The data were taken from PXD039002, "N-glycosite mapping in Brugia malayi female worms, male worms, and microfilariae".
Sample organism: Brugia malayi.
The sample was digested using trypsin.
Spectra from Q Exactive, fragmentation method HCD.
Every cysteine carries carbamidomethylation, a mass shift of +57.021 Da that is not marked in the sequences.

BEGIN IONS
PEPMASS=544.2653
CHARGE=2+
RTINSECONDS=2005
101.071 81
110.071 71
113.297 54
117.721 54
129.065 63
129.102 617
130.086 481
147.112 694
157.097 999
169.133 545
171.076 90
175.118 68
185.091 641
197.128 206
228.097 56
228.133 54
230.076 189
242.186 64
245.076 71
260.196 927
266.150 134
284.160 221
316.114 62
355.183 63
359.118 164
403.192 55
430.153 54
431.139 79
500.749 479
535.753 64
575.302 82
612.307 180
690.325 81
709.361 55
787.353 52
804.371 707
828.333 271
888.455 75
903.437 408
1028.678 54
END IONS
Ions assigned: 147.112 = y1, 260.196 = y2, 575.302 = y5, 690.325 = y6, 804.371 = y7, 903.437 = y8, 500.749 = y9++, 185.091 = b2, 284.160 = b3, 828.333 = b8, 129.102 = y1-H2O, 130.086 = y1-NH3, 242.186 = y2-H2O, 266.150 = b3-H2O, 157.097 = a2, 535.753 = prec-NH3++, 169.133 = internal PV-CO, 197.128 = internal PV, 230.076 = internal ND, 245.076 = internal DE, 316.114 = internal DEA, 359.118 = internal NDE, 430.153 = internal NDEA, 431.139 = internal DEAD
Putative peptide: SPVNDEADIK, probability 99%
Chemical formula: C45H74N12O19 | Theoretical neutral mass: 1086.5193 Da | Error: -3.0 ppm | Bond coverage: 7 of 9 | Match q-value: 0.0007 | Neutral mass: 1086.516 Da | Stretches of unproven order: E6-D8